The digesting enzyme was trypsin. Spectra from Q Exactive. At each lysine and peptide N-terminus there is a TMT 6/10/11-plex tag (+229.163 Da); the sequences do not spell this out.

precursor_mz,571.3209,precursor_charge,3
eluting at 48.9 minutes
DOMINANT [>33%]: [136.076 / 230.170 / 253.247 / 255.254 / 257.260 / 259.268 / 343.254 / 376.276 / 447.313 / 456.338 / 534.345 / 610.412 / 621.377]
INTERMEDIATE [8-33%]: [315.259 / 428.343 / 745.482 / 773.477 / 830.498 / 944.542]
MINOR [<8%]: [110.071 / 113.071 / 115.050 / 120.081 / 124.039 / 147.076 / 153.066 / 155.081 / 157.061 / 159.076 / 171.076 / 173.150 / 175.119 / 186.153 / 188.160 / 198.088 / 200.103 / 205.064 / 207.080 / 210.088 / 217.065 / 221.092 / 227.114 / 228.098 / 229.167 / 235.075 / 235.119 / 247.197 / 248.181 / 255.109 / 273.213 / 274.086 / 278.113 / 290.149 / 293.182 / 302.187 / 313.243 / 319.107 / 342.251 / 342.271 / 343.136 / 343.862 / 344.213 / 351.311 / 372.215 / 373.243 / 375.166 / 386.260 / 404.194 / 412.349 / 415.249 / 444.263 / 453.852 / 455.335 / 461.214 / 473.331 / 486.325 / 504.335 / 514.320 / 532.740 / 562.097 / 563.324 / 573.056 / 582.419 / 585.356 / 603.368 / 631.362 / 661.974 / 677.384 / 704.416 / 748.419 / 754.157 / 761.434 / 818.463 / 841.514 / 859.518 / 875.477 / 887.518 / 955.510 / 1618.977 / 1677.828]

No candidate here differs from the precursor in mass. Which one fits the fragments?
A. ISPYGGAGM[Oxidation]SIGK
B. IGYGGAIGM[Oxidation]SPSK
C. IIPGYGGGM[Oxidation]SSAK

Result: C, IIPGYGGGM[Oxidation]SSAK. Matching the b and y ions to the spectrum gives 3 for A, 4 for B and 11 for C.

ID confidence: 0.99
Matched peaks:
mz,ion
115.050,internal GG
136.076,Imm-Y
155.081,internal PG
159.076,internal SA
205.064,internal GM[Oxidation]
207.080,internal M[Oxidation]S-CO
217.065,internal M[Oxidation]S-H2O
221.092,internal GY
230.170,whole tag
235.075,internal M[Oxidation]S
278.113,internal GYG
302.187,y4-H2O++
315.259,a1
319.107,internal GGGM[Oxidation]
343.254,b1
375.166,internal PGYG
376.276,y1
428.343,a2
447.313,y2
456.338,b2
534.345,y3
582.419,a4
603.368,y4-H2O
610.412,b4
621.377,y4
704.416,y5-CH4SO
745.482,a5
761.434,y6-CH4SO
773.477,b5
830.498,b6
859.518,a7
875.477,y8-CH4SO
887.518,b7
944.542,b8